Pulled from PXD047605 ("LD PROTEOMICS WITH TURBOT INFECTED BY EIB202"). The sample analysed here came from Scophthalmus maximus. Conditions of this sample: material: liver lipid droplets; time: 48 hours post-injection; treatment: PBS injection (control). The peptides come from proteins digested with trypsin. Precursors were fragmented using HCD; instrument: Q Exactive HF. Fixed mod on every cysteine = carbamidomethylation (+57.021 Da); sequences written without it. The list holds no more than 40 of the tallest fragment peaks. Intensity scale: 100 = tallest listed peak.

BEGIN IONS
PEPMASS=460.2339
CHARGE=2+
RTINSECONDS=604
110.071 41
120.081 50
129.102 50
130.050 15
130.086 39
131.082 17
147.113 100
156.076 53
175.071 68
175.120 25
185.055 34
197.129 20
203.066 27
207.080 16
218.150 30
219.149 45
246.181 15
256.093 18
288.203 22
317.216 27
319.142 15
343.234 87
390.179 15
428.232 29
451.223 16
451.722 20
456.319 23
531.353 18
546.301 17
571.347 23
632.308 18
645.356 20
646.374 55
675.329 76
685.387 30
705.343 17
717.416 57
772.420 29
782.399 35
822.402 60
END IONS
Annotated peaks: 129.102 y1-18; 130.086 y1-17; 147.113 y1; 207.080 a2; 246.181 y2; 343.234 y3; 428.232 precursor-64^2+; 451.223 precursor-18^2+; 451.722 precursor-17^2+; 456.319 y4; 571.347 y5; 685.387 y6; 772.420 y7
Interpretation: M(+15.99)SNDLPVK
Match confidence: high, 99%
Formula: C38H66N10O14S | Intensity explained: 35% | Backbone bonds with an ion: 7 of 7 | Measured neutral mass: 918.453 Da
Apparently also in the isolation window: DSADTIVAK/2 at m/z 460.24, with 203.066 b2; 218.150 y2; 317.216 y3; 531.353 y5; 646.374 y6; 717.416 y7